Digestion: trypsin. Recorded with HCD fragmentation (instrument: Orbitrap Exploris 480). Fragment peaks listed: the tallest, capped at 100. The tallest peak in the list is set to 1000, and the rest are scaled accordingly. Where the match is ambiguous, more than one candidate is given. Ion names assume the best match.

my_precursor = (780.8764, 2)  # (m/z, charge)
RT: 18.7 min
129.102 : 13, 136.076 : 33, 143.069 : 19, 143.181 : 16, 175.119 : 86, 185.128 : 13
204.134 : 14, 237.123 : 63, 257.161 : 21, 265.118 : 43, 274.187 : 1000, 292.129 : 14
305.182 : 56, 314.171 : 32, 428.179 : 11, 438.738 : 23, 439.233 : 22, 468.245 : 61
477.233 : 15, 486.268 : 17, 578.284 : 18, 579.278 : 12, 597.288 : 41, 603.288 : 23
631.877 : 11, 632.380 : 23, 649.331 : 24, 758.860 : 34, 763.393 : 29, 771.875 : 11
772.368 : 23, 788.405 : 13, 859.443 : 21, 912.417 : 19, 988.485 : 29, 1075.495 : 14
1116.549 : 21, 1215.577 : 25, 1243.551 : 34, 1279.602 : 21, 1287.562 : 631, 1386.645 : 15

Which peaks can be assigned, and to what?
y2 (274.187), b10 (1287.562), y1 (175.119), a2 (237.123), b2 (265.118), Y immonium (136.076), y8-NH3 (988.485), y5 (649.331), prec-NH3^2 (772.368), y7^2 (438.738), y9-NH3 (1116.549), y7-NH3 (859.443), y10-NH3 (1279.602), y2-NH3 (257.161), b7 (912.417), y4 (486.268), b11 (1386.645), internal-YQ (292.129), b8 (1075.495), y6-NH3 (788.405), b3 (428.179), prec-H2O^2 (771.875)

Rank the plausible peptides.
TYYQEARYPDVR (99%)

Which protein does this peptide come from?
Outer membrane protein assembly factor BamA (Amuc_1053, B2UQZ4), residues 181 to 192.

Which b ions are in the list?
b2, b3, b7, b8, b10 and b11.

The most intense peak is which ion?
m/z 274.187 is due to y2, that is, the last 2 residues (VR), charge 1+.

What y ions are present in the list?
y1, y2, y4, y5 and y7.